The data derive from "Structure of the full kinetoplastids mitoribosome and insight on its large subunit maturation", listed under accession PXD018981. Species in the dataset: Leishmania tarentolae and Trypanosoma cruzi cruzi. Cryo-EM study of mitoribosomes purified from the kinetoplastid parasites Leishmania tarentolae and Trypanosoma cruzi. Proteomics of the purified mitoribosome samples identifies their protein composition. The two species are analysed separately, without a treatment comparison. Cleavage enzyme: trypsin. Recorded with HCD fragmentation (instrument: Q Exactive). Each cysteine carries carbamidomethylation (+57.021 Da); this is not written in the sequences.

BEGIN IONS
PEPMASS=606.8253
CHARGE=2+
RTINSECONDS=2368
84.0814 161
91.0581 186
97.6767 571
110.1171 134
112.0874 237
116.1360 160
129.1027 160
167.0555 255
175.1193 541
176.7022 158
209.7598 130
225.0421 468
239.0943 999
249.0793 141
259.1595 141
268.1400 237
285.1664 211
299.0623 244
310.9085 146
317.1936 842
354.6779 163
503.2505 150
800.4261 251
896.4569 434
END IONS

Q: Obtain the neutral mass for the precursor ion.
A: The value is 1211.636 Da, the product of (m/z − 1.00728) and 2.

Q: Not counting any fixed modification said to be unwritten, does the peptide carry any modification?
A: No.

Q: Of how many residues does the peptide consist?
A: 11 amino acid residues.

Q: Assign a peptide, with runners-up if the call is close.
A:
* QRQPSLADAAR [almost certain]

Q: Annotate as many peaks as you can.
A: immonium R-17 at 112.0874 | y1 at 175.1193 | b2-17 at 268.1400 | b2 at 285.1664 | y3 at 317.1936 | y5 at 503.2505 | y8 at 800.4261 | b8 at 896.4569

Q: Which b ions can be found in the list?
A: b2 and b8.

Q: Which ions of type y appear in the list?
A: y1, y3, y5 and y8.

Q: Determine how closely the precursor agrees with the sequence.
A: Against the calculated m/z of 606.8258, the error is -0.9 ppm.

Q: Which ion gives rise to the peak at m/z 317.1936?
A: Assignment for m/z 317.1936: y3, i.e. the last 3 residues (AAR), charge 1+.